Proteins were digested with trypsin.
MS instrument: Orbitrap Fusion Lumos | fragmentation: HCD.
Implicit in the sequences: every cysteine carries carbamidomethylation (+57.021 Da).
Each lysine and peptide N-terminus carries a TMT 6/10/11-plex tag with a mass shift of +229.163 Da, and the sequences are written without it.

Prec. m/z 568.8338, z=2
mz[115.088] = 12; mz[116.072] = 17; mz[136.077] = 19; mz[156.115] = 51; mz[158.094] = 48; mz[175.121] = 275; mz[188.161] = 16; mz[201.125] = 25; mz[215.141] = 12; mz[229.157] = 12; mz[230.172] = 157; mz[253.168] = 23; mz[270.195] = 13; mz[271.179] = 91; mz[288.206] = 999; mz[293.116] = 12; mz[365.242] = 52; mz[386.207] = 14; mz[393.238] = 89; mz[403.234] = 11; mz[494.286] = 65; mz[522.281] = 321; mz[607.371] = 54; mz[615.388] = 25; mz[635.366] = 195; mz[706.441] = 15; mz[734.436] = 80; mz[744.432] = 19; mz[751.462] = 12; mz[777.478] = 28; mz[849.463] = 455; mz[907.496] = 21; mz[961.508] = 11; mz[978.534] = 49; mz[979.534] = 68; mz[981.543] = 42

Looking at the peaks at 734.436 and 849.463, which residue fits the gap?
gap=115.027; residue=aspartate (D); residue mass=115.027

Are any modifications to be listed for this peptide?
No, none to report.

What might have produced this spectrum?
YEIVDIR, probability 0.99

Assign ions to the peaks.
mz,ion
288.206,y2
849.463,b5
522.281,b2
175.121,y1
635.366,b3
230.172,tag ion
271.179,y2-NH3
393.238,b1
734.436,b4
494.286,a2
607.371,a3
365.242,a1
158.094,y1-NH3
615.388,y5
744.432,y6
136.077,imm. Y
706.441,a4
386.207,y3-NH3
270.195,y2-H2O
403.234,y3

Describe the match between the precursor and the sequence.
The deviation from the calculated m/z of 568.8293 is +7.9 ppm.

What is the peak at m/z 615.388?
m/z 615.388 is y5: the last 5 residues (IVDIR), charge 1+.

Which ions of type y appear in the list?
y1, y2, y3, y5 and y6.

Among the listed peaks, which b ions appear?
b1, b2, b3, b4 and b5.